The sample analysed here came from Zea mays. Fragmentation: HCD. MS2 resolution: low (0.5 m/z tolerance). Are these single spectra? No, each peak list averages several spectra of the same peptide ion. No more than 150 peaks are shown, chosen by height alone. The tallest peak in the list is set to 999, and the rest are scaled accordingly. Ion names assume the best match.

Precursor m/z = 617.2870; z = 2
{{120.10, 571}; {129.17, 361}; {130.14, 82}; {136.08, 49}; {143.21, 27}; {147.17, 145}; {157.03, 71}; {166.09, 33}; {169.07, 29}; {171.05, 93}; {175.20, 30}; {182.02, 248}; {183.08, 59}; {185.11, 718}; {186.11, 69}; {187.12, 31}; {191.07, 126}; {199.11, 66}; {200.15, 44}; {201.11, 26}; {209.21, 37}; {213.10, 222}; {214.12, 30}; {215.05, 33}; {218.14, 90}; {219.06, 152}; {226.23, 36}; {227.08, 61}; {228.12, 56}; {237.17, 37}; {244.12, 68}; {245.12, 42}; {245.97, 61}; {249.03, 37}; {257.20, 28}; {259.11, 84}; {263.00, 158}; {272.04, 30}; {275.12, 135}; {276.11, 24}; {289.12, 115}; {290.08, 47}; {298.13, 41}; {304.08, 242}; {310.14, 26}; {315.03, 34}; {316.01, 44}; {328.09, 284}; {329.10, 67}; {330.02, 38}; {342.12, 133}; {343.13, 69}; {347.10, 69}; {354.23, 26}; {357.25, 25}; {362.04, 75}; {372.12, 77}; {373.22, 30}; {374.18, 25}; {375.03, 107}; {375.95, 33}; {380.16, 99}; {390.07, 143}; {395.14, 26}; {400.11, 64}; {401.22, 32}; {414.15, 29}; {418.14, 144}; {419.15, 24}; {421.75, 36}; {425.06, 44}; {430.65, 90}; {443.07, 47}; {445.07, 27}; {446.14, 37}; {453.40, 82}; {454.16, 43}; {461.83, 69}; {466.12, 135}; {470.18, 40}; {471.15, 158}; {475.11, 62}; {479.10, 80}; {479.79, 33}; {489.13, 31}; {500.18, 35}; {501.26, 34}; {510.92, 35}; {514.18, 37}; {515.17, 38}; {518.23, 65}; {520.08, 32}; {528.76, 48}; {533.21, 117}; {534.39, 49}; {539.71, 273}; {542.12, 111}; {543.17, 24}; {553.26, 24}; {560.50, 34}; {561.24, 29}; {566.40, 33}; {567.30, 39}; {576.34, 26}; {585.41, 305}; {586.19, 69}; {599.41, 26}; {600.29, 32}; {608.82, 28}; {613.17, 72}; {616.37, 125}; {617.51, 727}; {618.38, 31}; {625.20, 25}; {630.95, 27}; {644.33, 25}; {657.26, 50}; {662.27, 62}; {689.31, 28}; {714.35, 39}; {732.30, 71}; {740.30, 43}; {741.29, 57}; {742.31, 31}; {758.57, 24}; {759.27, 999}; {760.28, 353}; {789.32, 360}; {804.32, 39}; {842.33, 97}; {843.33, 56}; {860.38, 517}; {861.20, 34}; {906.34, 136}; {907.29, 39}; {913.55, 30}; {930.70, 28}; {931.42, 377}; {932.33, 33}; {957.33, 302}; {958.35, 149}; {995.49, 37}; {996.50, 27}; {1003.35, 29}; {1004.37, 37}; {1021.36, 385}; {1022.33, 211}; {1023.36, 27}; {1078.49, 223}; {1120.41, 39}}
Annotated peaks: 147.17: y1, 185.11: a2, 213.10: b2, 218.14: y2, 289.12: y3, 310.14: b3-H2O, 328.09: b3, 380.16: y7^2, 418.14: y4, 419.15: y4 isotope, 475.11: b4, 515.17: y5-H2O, 533.21: y5, 534.39: y5 isotope, 662.27: y6, 741.29: y7-H2O, 759.27: y7, 760.28: y7 isotope, 906.34: y8, 907.29: y8 isotope, 1003.35: y9-H2O, 1004.37: y9-NH3, 1021.36: y9, 1022.33: y9 isotope, 1120.41: y10
Putative peptide: LVDM(+15.99)PEDEAAK [secure, 99%]
Calculated mass: 1232.5595 Da; Matched intensity: 30%; Cleavages seen: 10 of 10; Order not fixed by the main ion series: none